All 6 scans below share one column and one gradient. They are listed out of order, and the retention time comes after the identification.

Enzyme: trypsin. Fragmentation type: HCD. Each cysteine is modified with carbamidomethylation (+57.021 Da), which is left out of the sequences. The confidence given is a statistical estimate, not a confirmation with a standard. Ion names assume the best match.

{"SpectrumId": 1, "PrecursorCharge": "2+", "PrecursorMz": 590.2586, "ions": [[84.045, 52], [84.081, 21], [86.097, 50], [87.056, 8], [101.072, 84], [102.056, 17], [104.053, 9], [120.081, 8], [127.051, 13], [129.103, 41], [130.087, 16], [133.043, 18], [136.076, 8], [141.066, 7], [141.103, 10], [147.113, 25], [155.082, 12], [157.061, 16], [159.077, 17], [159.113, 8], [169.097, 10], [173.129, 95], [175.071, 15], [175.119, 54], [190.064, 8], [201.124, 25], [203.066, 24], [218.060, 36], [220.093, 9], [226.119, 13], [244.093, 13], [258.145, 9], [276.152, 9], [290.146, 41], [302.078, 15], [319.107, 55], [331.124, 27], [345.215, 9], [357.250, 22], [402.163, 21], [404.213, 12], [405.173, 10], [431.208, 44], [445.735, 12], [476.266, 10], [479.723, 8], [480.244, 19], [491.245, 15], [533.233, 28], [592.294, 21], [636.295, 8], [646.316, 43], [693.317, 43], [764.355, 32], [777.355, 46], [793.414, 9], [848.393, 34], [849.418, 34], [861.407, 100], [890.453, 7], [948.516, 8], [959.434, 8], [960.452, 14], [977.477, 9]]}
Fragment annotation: 175.119 (y1) | 476.266 (y4) | 636.295 (y5) | 693.317 (y6) | 764.355 (y7) | 861.407 (y8) | 431.208 (y8^2+) | 218.060 (b2) | 319.107 (b3) | 133.043 (a1) | 190.064 (a2) | 226.119 (internal PAG) | 104.053 (immonium M)
First choice: CGTPAGCAMVR
Probability correct: 99%
Alternatives: n/a
RT (min): 17.0

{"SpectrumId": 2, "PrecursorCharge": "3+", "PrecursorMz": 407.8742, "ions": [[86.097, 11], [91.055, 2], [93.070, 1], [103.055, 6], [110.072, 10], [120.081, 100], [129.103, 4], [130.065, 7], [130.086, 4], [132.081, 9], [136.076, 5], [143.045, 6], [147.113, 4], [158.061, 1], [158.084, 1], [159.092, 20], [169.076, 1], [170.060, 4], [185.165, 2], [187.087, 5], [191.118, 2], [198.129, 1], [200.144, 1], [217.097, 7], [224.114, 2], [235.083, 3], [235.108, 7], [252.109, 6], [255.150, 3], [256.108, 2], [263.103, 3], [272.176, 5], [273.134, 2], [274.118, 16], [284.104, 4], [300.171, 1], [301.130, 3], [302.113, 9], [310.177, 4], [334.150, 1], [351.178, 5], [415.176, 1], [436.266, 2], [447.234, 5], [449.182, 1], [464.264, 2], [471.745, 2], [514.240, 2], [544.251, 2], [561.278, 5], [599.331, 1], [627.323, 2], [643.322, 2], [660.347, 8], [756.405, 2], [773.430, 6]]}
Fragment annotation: 147.113 (y1) | 310.177 (y2) | 447.234 (y3) | 561.278 (y4) | 660.347 (y5) | 773.430 (y6) | 263.103 (b2) | 449.182 (b3) | 129.103 (y1-H2O) | 130.086 (y1-NH3) | 756.405 (y6-NH3) | 471.745 (y7-NH3^2+) | 544.251 (b4-H2O) | 643.322 (b5-H2O) | 235.108 (a2) | 224.114 (internal NH-CO) | 252.109 (internal NH) | 272.176 (internal WL-CO) | 273.134 (internal HY-CO) | 274.118 (internal DW-CO) | 300.171 (internal WL) | 301.130 (internal HY) | 302.113 (internal DW) | 351.178 (internal VNH) | 415.176 (internal NHY) | 464.264 (internal LVNH) | 514.240 (internal VNHY) | 86.097 (immonium L/I) | 110.072 (immonium H) | 120.081 (immonium F) | 136.076 (immonium Y) | 159.092 (immonium W)
First choice: FDWLVNHYK
Probability correct: 99%
Alternatives: n/a
RT (min): 46.5

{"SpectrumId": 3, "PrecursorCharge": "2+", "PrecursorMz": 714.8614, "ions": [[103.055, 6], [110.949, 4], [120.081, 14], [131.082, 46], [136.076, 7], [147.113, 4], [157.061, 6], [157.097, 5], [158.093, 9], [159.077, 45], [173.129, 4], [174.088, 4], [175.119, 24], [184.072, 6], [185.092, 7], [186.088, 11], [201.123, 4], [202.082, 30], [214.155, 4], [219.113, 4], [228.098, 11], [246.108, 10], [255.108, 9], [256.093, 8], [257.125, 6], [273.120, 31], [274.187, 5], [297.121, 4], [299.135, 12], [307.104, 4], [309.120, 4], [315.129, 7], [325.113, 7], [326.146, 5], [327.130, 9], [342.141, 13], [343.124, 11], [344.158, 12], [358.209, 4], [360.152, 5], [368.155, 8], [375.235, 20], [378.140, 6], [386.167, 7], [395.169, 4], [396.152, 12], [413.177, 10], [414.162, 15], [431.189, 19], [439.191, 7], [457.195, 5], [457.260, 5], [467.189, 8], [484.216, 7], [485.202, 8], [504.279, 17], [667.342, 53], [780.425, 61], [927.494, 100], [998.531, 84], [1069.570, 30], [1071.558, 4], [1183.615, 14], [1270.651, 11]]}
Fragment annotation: 175.119 (y1) | 274.187 (y2) | 375.235 (y3) | 504.279 (y4) | 667.342 (y5) | 780.425 (y6) | 927.494 (y7) | 998.531 (y8) | 1069.570 (y9) | 1183.615 (y10) | 1270.651 (y11) | 159.077 (b2) | 246.108 (b3) | 360.152 (b4) | 431.189 (b5) | 158.093 (y1-NH3) | 358.209 (y3-NH3) | 228.098 (b3-H2O) | 342.141 (b4-H2O) | 343.124 (b4-NH3) | 413.177 (b5-H2O) | 414.162 (b5-NH3) | 484.216 (b6-H2O) | 485.202 (b6-NH3) | 131.082 (a2) | 173.129 (internal TV-CO) | 174.088 (internal SN-CO) | 184.072 (internal SN-H2O) | 186.088 (internal NA) | 201.123 (internal TV) | 202.082 (internal SN) | 219.113 (internal AF) | 255.108 (internal ASN-H2O) | 257.125 (internal NAA) | 273.120 (internal ASN) | 344.158 (internal ASNA) | 120.081 (immonium F) | 136.076 (immonium Y)
First choice: SASNAAFLYETVR
Probability correct: 99%
Alternatives: n/a
RT (min): 44.0

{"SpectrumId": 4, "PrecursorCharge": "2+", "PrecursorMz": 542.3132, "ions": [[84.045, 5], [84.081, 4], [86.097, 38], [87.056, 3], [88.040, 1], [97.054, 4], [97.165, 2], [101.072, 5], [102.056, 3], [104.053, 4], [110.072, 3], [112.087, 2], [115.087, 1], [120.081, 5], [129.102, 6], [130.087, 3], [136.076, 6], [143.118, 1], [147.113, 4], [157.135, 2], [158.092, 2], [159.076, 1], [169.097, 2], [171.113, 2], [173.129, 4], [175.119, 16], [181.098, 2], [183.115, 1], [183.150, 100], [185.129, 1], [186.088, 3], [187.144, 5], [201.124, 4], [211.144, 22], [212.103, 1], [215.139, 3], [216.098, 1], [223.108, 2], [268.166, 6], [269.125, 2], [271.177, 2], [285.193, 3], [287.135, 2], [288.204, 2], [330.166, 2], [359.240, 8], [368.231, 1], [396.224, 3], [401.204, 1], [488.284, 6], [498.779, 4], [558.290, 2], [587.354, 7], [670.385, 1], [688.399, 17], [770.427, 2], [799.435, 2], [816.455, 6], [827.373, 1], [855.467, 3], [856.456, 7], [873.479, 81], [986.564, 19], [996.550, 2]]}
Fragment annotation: 175.119 (y1) | 288.204 (y2) | 359.240 (y3) | 488.284 (y4) | 587.354 (y5) | 688.399 (y6) | 816.455 (y7) | 873.479 (y8) | 986.564 (y9) | 211.144 (b2) | 268.166 (b3) | 396.224 (b4) | 158.092 (y1-NH3) | 271.177 (y2-NH3) | 670.385 (y6-H2O) | 799.435 (y7-NH3) | 855.467 (y8-H2O) | 856.456 (y8-NH3) | 183.150 (a2) | 368.231 (a4) | 143.118 (internal IG-CO) | 157.135 (internal AI-CO) | 171.113 (internal IG) | 173.129 (internal TV-CO) | 183.115 (internal TV-H2O) | 185.129 (internal AI) | 186.088 (internal GQ) | 201.124 (internal TV) | 269.125 (internal GQT-H2O) | 287.135 (internal GQT) | 330.166 (internal TVE) | 401.204 (internal TVEA) | 84.045 (immonium E-H2O) | 86.097 (immonium L/I) | 101.072 (immonium Q) | 102.056 (immonium E) | 112.087 (immonium R-NH3)
First choice: PIGQTVEAIR
Probability correct: 99%
Alternatives: n/a
RT (min): 26.7

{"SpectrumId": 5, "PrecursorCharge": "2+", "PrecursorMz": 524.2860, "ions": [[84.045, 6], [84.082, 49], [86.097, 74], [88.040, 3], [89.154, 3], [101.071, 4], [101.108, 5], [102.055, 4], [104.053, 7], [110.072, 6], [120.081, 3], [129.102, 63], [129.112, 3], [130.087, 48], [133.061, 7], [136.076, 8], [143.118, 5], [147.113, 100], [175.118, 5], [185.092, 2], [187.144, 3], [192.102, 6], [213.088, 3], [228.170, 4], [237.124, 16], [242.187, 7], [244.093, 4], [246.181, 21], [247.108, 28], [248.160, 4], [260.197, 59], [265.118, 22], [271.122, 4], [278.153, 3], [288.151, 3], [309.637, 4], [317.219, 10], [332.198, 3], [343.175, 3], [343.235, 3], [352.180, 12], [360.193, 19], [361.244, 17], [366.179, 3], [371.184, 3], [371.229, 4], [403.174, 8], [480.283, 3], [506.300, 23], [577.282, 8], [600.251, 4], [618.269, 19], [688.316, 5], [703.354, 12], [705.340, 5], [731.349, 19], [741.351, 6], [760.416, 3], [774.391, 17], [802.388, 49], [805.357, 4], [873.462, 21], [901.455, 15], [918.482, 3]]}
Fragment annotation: 147.113 (y1) | 246.181 (y2) | 317.219 (y3) | 760.416 (y7) | 288.151 (b2) | 403.174 (b3) | 618.269 (b5) | 309.637 (b5^2+) | 731.349 (b6) | 366.179 (b6^2+) | 802.388 (b7) | 901.455 (b8) | 129.102 (y1-H2O) | 130.087 (y1-NH3) | 228.170 (y2-H2O) | 271.122 (b2-NH3) | 600.251 (b5-H2O) | 703.354 (a6) | 774.391 (a7) | 873.462 (a8) | 244.093 (internal DQ) | 371.229 (internal SIAV) | 84.045 (immonium Q-NH3) | 84.082 (immonium K-NH3) | 86.097 (immonium L/I) | 88.040 (immonium D) | 101.071 (immonium Q) | 101.108 (immonium K) | 104.053 (immonium M) | 129.112 (immonium R)
First choice: MRDQSIAVK
Probability correct: 99%
Alternatives: n/a
RT (min): 11.0

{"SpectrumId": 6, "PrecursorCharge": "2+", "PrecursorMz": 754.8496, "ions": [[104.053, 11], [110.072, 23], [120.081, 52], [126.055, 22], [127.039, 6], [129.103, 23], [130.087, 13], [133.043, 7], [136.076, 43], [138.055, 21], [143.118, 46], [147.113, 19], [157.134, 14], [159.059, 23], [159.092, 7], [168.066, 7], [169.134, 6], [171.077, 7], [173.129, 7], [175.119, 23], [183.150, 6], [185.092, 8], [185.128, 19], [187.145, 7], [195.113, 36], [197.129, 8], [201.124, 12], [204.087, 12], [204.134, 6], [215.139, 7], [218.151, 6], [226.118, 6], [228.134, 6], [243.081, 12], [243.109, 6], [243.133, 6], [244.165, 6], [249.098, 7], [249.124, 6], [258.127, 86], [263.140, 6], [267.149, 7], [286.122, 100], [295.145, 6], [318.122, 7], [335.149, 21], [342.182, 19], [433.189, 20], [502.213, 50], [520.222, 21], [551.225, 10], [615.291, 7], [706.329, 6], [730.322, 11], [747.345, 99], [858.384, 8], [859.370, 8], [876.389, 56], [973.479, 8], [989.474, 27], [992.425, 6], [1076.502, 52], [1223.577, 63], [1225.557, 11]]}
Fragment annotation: 175.119 (y1) | 335.149 (y2) | 551.225 (y4) | 747.345 (y6) | 876.389 (y7) | 989.474 (y8) | 1076.502 (y9) | 1223.577 (y10) | 286.122 (b2) | 433.189 (b3) | 520.222 (b4) | 318.122 (y2-NH3) | 730.322 (y6-NH3) | 858.384 (y7-H2O) | 859.370 (y7-NH3) | 502.213 (b4-H2O) | 615.291 (b5-H2O) | 258.127 (a2) | 169.134 (internal PV-CO) | 173.129 (internal SI-CO) | 197.129 (internal PV) | 201.124 (internal SI) | 215.139 (internal IE-CO) | 243.133 (internal IE) | 120.081 (immonium F) | 133.043 (immonium C(cam))
First choice: (+26)-VCFSIEPVSECR
Probability correct: 90%
Alternatives: n/a
RT (min): 54.2